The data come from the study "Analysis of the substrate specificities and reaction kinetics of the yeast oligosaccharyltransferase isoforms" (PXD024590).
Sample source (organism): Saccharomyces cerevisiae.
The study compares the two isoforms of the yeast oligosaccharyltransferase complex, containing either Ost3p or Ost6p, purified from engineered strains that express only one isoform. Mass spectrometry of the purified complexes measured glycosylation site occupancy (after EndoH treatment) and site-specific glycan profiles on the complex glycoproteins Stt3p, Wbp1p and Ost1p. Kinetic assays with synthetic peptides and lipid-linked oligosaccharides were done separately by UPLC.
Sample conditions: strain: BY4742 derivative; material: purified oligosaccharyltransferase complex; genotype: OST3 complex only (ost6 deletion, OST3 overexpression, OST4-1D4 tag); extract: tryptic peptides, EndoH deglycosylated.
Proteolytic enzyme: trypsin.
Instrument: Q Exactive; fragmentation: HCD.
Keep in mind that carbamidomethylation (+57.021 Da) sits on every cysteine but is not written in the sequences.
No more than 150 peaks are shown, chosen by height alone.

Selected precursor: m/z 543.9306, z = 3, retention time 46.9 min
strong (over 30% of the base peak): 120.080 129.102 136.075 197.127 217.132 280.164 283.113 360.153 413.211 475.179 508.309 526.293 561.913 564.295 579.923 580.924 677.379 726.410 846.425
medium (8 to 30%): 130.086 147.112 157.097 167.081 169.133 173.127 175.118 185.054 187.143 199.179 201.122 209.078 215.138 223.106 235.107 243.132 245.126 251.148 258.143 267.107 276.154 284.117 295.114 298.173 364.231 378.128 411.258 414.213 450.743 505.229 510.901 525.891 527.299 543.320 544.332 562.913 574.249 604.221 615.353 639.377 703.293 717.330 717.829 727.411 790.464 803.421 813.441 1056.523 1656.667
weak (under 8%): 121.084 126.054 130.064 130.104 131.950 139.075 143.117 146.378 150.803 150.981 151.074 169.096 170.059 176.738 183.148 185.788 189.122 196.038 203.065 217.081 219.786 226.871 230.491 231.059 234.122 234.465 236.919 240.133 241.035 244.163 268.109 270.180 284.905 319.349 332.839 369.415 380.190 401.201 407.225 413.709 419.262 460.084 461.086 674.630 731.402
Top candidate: VPFDDENSSILHEK (prob. 0.99)
Formula: C71H108N18O26
Monoisotopic mass: 1628.7682 Da
Mass error: +1.1 ppm
Share of listed intensity explained: 35%
Protein match: Serine/threonine-protein kinase KIN2 (KIN2, P13186)
Protein positions: 321-334
Species: Saccharomyces cerevisiae
Stretches of unproven order: F3-D5
Annotated peaks:
| m/z | ion |
|---|---|
| 147.112 | y1 |
| 276.154 | y2 |
| 413.211 | y3 |
| 526.293 | y4 |
| 639.377 | y5 |
| 726.410 | y6 |
| 813.441 | y7 |
| 407.225 | y7++ |
| 1056.523 | y9 |
| 717.330 | y12++ |
| 510.901 | y13+++ |
| 197.127 | b2 |
| 574.249 | b5 |
| 703.293 | b6 |
| 129.102 | y1-H2O |
| 130.086 | y1-NH3 |
| 258.143 | y2-H2O |
| 169.133 | a2 |
| 360.153 | internal-PFD |
| 364.231 | internal-ILH |
| 378.128 | internal-FDD |
| 380.190 | internal-LHE |
| 475.179 | internal-PFDD |
| 604.221 | internal-PFDDE |
| 120.080 | imm F |
| 121.084 | imm F M+1 |
| 130.104 | y1-H2O M+1 |
| 414.213 | y3 M+1 |
| 527.299 | y4 M+1 |
| 717.829 | y12++ M+1 |
| 727.411 | y6 M+1 |